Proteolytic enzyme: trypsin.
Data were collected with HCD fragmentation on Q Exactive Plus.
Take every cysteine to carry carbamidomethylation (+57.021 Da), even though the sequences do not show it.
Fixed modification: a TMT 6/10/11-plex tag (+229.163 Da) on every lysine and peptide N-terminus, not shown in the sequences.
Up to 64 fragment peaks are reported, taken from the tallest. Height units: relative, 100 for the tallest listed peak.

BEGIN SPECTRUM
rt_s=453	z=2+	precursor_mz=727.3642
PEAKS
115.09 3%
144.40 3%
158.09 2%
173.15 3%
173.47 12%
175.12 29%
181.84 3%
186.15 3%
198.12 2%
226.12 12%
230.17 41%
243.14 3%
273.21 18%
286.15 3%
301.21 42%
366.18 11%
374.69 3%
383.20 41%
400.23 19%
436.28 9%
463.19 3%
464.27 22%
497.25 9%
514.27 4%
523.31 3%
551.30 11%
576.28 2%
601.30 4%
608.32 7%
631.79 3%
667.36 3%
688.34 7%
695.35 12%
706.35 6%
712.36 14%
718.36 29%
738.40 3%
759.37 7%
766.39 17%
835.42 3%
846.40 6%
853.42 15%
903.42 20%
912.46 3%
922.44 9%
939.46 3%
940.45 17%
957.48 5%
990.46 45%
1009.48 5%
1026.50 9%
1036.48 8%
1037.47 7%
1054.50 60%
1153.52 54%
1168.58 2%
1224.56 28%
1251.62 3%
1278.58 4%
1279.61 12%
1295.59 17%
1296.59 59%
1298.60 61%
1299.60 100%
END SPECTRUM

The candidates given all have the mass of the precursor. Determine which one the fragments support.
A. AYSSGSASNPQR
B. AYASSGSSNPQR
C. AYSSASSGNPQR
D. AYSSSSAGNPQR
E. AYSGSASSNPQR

Option: E; peptide: AYSGSASSNPQR. Matching the b and y ions to the spectrum gives 16 for A, 14 for B, 12 for C, 12 for D and 20 for E.

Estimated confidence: 99%
Peak annotations:
158.09 y1-NH3
175.12 y1
198.12 PQ-CO internal
226.12 PQ internal
230.17 whole tag
273.21 a1
286.15 y2-NH3
301.21 b1
383.20 y3-NH3
400.23 y3
436.28 a2
464.27 b2
497.25 y4-NH3
514.27 y4
523.31 a3
551.30 b3
601.30 y5
608.32 b4
667.36 a5
688.34 y6
695.35 b5
718.36 precursor-H2O++
738.40 a6
759.37 y7
766.39 b6
835.42 b7-H2O
846.40 y8
853.42 b7
903.42 y9
912.46 a8
922.44 b8-H2O
940.45 b8
990.46 y10
1026.50 a9
1036.48 b9-H2O
1037.47 b9-NH3
1054.50 b9
1153.52 y11
1251.62 a11
1279.61 b11